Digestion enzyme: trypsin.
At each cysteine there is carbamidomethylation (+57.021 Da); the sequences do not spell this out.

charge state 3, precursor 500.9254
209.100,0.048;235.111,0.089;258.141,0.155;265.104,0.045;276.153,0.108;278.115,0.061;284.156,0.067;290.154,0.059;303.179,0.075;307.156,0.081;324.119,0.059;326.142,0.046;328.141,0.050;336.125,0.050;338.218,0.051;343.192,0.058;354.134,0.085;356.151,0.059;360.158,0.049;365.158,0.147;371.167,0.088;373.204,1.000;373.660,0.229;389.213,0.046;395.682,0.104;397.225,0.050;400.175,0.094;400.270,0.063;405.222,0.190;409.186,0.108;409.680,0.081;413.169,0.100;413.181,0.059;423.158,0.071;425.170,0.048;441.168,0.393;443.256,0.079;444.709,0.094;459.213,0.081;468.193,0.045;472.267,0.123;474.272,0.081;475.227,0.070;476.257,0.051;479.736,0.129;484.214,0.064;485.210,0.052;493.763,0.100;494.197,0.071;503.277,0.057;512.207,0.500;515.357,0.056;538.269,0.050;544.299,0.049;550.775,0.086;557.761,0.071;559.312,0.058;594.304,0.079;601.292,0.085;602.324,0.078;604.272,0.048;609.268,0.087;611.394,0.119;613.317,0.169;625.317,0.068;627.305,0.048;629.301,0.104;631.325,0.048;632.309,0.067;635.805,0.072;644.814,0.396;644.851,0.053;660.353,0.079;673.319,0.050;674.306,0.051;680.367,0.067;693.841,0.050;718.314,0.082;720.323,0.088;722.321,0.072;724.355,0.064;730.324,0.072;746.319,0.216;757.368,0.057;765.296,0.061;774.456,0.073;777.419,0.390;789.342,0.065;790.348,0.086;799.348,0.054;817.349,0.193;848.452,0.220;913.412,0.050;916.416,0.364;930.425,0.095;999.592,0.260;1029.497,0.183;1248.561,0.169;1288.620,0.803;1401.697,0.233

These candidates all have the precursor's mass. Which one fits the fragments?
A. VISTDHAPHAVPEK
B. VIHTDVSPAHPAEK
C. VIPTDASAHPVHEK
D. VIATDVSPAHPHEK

Option A.

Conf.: 99%
Assigned peaks: y2-H2O (258.14), y2 (276.15), y3 (373.20), y7++ (389.21), int. PHAV (405.22), int. STDH (441.17), y4 (472.27), b9++ (479.74), y10++ (550.78), y11++ (601.29), b12++ (613.32), y12-H2O++ (635.81), y12++ (644.81), y6 (680.37), b7 (724.36), y7 (777.42), y8 (848.45), b10 (1029.50), y12 (1288.62), y13 (1401.70)